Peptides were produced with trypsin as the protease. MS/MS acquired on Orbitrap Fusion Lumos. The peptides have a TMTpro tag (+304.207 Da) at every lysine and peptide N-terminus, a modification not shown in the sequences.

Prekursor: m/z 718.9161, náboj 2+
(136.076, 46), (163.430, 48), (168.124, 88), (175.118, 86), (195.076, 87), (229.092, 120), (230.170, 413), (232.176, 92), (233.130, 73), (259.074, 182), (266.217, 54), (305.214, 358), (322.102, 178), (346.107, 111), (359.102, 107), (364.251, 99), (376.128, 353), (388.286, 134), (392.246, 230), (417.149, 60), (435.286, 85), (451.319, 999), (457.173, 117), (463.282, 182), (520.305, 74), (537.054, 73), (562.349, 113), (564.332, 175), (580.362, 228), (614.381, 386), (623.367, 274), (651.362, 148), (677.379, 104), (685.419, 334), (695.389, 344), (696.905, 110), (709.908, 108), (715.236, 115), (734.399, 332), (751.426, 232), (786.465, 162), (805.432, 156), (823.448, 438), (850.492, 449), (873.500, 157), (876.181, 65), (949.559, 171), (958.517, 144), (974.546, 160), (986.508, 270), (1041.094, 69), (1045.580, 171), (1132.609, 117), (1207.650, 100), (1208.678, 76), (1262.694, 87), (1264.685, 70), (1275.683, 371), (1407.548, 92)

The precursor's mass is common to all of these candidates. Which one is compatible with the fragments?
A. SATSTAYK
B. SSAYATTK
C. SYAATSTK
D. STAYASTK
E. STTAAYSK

Option A: SATSTAYK. b and y ions matched to peaks: 13 for A, 4 for B, 4 for C, 6 for D and 4 for E.

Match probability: 99%
Peak annotations: 136.076 is Y immonium, 305.214 is whole tag, 364.251 is a1, 392.246 is b1, 435.286 is a2, 451.319 is y1, 463.282 is b2, 564.332 is b3, 614.381 is y2, 623.367 is a4, 651.362 is b4, 685.419 is y3, 709.908 is prec-H2O++, 734.399 is b5-H2O, 786.465 is y4, 805.432 is b6-H2O, 823.448 is b6, 873.500 is y5, 958.517 is a7, 974.546 is y6, 986.508 is b7, 1045.580 is y7